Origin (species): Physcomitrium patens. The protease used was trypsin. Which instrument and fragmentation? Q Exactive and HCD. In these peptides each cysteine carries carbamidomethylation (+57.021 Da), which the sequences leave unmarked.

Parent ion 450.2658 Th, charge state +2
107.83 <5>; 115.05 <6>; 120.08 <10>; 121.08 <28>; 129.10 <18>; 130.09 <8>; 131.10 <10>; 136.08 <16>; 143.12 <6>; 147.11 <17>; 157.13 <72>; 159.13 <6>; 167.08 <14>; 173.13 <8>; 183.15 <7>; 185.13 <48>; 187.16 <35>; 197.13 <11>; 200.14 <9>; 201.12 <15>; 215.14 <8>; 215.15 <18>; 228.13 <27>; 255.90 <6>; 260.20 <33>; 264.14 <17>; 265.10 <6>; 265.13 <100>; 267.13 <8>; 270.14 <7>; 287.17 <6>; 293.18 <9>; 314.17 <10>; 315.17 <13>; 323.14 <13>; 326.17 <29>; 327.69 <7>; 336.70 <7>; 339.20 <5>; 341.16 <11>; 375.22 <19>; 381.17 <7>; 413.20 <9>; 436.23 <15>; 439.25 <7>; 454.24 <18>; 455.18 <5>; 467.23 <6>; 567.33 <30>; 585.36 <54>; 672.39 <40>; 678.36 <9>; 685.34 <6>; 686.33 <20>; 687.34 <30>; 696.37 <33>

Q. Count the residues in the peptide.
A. The peptide has 9 residues.

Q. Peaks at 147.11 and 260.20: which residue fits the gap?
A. Gap: 113.09 | Match: leucine or isoleucine (L/I) | Residue mass: 113.08

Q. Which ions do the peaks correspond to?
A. y5 = 585.36; y6 = 672.39; y2 = 260.20; internal-PID = 326.17; b3 = 228.13; y3 = 375.22; y1-H2O = 129.10; y1 = 147.11; b4 = 315.17; y5^2 = 293.18; internal-SPID = 413.20; a3 = 200.14; y1-NH3 = 130.09; y6-H2O^2 = 327.69; internal-PIDL = 439.25; y6^2 = 336.70; a4 = 287.17; b2 = 115.05

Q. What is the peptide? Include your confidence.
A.
- GGLSPIDLK, confident